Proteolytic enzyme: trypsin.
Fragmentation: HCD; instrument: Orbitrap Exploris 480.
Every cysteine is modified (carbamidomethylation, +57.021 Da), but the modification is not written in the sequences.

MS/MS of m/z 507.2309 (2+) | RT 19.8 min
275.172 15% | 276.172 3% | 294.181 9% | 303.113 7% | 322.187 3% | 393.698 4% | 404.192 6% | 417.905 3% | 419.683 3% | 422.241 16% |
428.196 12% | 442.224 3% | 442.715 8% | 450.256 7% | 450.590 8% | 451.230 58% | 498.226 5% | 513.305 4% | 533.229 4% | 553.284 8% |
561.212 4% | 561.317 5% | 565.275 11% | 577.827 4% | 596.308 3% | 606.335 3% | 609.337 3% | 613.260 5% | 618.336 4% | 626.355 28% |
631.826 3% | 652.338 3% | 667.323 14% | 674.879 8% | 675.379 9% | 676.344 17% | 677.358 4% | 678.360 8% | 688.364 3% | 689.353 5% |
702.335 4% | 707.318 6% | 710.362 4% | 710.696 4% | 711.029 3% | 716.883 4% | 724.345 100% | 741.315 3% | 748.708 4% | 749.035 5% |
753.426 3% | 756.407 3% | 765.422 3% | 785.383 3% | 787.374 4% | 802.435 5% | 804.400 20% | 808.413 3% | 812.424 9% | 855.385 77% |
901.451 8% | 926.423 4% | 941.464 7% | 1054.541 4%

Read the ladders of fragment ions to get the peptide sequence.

Precursor record: m/z 507.2309 | charge 2+ | neutral mass 1012.447 Da.

y ladder (C-terminus first), start = water + proton (19.018):
y? 275.172: +256.154 = a gap, perhaps K + Q
y? 422.241: +147.069 = F
y? 553.284: +131.043 = M
y? 667.323: +114.039 = N
y? 724.345: +57.022 = G
y? 855.385: +131.040 = M
y? 926.423: +71.038 = A
Remaining mass between the last y ion and MH+: 87.03 = S

Partial sequence: SAMGNMF(256.154 Da).

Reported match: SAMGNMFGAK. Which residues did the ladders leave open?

256.154 Da is GAK, whose residues add up to 256.154.
The whole peptide comes to 1012.447 Da, against 1012.447 measured.

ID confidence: high, 99%
Annotated peaks:
275.172 y3
422.241 y4
553.284 y5
667.323 y6
724.345 y7
855.385 y8
428.196 y8(2+)
926.423 y9
707.318 y7-17
419.683 y8-17(2+)
498.226 p-18(2+)
303.113 internal MGN